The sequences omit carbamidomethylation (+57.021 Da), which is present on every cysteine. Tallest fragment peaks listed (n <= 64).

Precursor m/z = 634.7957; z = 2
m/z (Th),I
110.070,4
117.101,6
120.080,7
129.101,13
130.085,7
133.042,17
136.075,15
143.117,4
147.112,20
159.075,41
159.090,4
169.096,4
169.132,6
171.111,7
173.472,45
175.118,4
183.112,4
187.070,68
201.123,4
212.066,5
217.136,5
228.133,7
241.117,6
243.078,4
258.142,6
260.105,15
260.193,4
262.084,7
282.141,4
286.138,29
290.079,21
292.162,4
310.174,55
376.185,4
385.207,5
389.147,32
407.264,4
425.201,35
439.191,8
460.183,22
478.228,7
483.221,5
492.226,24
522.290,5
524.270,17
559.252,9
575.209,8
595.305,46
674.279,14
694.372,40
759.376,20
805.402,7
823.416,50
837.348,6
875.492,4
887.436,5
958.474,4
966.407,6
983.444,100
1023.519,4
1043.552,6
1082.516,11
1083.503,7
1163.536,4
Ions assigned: [(147.112, "y1 +K"), (310.174, "y2 +Y"), (425.201, "y3 +D"), (524.270, "y4 +V"), (595.305, "y5 +A"), (694.372, "y6 +V"), (823.416, "y7 +E"), (983.444, "y8 +C"), (492.226, "y8 2+"), (1082.516, "y9 +V"), (187.070, "b2 +DA"), (286.138, "b3 +V"), (575.209, "b5 +CE"), (674.279, "b6 +V"), (129.101, "y1-H2O"), (130.085, "y1-NH3"), (292.162, "y2-H2O"), (805.402, "y7-H2O"), (483.221, "y8-H2O 2+"), (159.075, "a2"), (258.142, "a3"), (143.117, "internal AV-CO"), (171.111, "internal AV"), (260.105, "internal VC"), (262.084, "internal CE-CO"), (290.079, "internal CE"), (385.207, "internal VAVD"), (389.147, "internal VCE"), (460.183, "internal AVCE"), (133.042, "imm C(cam)"), (136.075, "imm Y")]
Best candidate: DAVCEVAVDYK (near certain)
Modifications: only the fixed ones
Elemental formula: C54H85N13O20S
Calculated mass: 1267.5755 Da
Mass error: +1.1 ppm
Bonds covered: 9 of 10
Protein match: Spectrin beta chain, non-erythrocytic 1-like (ROHU_035131, A0A498LHV0)
Position in protein: 26-36
Observed mass: 1267.577 Da

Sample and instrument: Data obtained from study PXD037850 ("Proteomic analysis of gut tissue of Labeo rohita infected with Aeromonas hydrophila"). Sample source (organism): Labeo rohita. Recorded for this sample: material: intestine tissue; treatment: vehicle (PBS injection); time: 48 hours post infection. The sample was digested using trypsin. Acquisition: HCD on Orbitrap Fusion.